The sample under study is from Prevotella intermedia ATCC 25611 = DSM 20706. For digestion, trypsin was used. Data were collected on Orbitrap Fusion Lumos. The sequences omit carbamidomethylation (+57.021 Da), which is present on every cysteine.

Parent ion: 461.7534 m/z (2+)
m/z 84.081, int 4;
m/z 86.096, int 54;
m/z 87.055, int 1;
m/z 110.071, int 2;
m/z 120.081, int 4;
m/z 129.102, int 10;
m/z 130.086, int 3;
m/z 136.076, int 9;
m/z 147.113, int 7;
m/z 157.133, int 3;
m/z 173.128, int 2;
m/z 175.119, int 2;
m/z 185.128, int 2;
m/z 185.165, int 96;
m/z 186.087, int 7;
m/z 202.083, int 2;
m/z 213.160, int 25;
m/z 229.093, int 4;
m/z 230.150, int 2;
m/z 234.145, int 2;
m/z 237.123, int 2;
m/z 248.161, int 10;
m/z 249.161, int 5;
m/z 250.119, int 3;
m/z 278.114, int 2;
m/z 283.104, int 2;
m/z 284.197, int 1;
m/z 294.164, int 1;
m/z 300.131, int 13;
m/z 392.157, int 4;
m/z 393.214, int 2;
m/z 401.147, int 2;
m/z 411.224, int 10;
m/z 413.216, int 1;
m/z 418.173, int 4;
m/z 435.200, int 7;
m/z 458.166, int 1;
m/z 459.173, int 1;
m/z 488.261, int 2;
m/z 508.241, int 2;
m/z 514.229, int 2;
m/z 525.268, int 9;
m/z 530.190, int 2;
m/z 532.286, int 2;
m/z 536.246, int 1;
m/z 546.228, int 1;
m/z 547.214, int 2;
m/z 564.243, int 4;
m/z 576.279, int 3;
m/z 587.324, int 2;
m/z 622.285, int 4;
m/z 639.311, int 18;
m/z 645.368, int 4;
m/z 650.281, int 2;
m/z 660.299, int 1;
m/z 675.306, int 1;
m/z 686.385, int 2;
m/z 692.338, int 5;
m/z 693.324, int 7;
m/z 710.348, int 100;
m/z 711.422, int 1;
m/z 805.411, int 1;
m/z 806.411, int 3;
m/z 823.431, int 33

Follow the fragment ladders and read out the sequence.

Precursor: m/z 461.7534; charge: 2+; neutral mass: 921.492 Da.

Here is the y series, read from the C-terminus and starting from water plus a proton (19.018):
y1 147.113: +128.095 = K
y2 248.161: +101.048 = T
y3 411.224: +163.063 = Y
y4 525.268: +114.044 = N
y5 639.311: +114.043 = N
y6 710.348: +71.037 = A
y7 823.431: +113.083 = L/I
From: last y ion; to: whole peptide (MH+); difference: 99.07 = V

Here is the b series, read from the N-terminus and starting from a proton (1.007):
b2 213.160: +212.153 = a gap that may be L/I + V (this step gives no order)
b3 284.197: +71.037 = A

The match is the peptide VLANNYTK. Its calculated mass is 921.492 Da. Telling L from I takes more than these masses.

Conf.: 0.99
Ions assigned: 147.113 -> y1; 248.161 -> y2; 411.224 -> y3; 525.268 -> y4; 639.311 -> y5; 710.348 -> y6; 823.431 -> y7; 213.160 -> b2; 284.197 -> b3; 129.102 -> y1-H2O; 130.086 -> y1-NH3; 230.150 -> y2-H2O; 393.214 -> y3-H2O; 508.241 -> y4-NH3; 622.285 -> y5-NH3; 692.338 -> y6-H2O; 693.324 -> y6-NH3; 806.411 -> y7-NH3; 185.165 -> a2; 157.133 -> internal-LA-CO; 185.128 -> internal-LA; 186.087 -> internal-AN; 229.093 -> internal-NN; 250.119 -> internal-NY-CO; 278.114 -> internal-NY; 300.131 -> internal-ANN; 392.157 -> internal-NNY; 413.216 -> internal-LANN; 84.081 -> imm. K-NH3; 86.096 -> imm. L/I; 87.055 -> imm. N; 136.076 -> imm. Y